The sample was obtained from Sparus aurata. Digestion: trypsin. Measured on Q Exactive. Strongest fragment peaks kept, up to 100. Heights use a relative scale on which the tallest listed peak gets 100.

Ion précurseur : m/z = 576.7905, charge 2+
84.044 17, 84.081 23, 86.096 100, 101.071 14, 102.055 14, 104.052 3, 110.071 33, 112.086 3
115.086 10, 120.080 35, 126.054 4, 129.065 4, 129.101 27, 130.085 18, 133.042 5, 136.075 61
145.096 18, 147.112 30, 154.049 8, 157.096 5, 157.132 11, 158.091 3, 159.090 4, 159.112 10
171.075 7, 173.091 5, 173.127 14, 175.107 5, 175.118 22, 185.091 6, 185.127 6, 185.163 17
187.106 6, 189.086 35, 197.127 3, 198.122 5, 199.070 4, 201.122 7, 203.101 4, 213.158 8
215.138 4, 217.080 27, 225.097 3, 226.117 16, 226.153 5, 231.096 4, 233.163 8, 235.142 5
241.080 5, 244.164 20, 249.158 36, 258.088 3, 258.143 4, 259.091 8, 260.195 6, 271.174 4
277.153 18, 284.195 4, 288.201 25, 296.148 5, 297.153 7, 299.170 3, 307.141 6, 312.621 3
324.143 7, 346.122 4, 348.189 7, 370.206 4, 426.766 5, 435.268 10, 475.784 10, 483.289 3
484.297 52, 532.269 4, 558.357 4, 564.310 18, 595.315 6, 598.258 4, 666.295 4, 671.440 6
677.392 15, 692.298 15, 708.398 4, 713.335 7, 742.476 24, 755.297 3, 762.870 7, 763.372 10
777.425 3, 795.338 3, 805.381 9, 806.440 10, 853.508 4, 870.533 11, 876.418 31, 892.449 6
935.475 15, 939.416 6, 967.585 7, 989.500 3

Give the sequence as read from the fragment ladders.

Precursor m/z = 576.7905, charge = 2+, neutral mass = 1151.566 Da.

The y ladder begins at 19.018 (water plus a proton) and is read from the C-terminus:
y1 175.118: +156.100 = R
y2 288.201: +113.083 = L/I
y4 532.269: +244.068 = a gap that could be D + E
y5 692.298: +160.029 = C(+57.02)
y6 805.381: +113.083 = L/I
y7 876.418: +71.037 = A
y8 989.500: +113.082 = L/I
Step from the final y ion to the whole peptide (MH+): 163.07 = Y

Starting from a proton (1.007), the b series reads from the N-terminus:
b2 277.153: +276.146 = a gap that could be L/I + Y
b3 348.189: +71.036 = A

Sequence with mass gaps: YLALC[Carbamidomethyl]<244.068>LR. Each L may be isoleucine.

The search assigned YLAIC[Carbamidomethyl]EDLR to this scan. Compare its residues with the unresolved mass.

244.068 Da is ED, whose residues add up to 244.070.
The peptide's calculated mass is 1151.564 Da.

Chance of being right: 0.99
Annotation:
mz,ion
84.044,immonium E-H2O
86.096,immonium L/I
102.055,immonium E
112.086,immonium R-NH3
133.042,immonium C(cam)
136.075,immonium Y
158.091,y1-NH3
175.118,y1
249.158,a2
271.174,y2-NH3
277.153,b2
288.201,y2
348.189,b3
532.269,y4
692.298,y5
805.381,y6
876.418,y7
989.500,y8
Probable co-eluting peptide: VSPQALNAIIK, 2+, precursor 577.35. Ions: y1 147.112, b2 187.106, y2 260.195, y5 558.357, y6 671.440, y7 742.476, y8 870.533, y9 967.585